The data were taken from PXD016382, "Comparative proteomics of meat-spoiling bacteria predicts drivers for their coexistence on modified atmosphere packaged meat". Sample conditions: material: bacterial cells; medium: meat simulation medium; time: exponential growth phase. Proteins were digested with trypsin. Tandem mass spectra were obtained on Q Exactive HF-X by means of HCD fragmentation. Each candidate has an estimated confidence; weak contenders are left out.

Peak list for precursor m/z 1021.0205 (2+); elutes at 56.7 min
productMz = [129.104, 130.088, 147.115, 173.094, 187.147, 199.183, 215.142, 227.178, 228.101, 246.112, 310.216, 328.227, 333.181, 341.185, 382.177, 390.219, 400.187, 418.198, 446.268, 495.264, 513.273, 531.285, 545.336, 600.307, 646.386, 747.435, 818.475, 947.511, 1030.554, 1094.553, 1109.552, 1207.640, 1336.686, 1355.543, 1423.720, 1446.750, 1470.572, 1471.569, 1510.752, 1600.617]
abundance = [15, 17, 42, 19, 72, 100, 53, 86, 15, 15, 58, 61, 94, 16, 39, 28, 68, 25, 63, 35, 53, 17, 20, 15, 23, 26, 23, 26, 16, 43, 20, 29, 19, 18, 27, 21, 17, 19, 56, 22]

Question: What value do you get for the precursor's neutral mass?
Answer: Subtract 1.00728 from the m/z and multiply the result by 2: 2040.026 Da.

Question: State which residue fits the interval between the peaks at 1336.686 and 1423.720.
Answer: The separation is 87.034, consistent with serine (S) at residue mass 87.032.

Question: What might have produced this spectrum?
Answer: TASGTISSEIM(ox)EATTVIGEK
Confidence: 99%

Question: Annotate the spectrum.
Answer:
ion	m/z
y1-H2O	129.104
y1-NH3	130.088
y1	147.115
b2	173.094
internal TI-CO	187.147
internal TI	215.142
internal SGT-H2O	228.101
internal SGT	246.112
y3	333.181
b5-H2O	400.187
b5	418.198
y4	446.268
b6-H2O	513.273
b6	531.285
y5	545.336
b7-H2O	600.307
y6	646.386
y7	747.435
y8	818.475
y9	947.511
y10-CH4SO	1030.554
y10	1094.553
y11	1207.640
y12	1336.686
y13	1423.720
y14-CH4SO	1446.750
y14	1510.752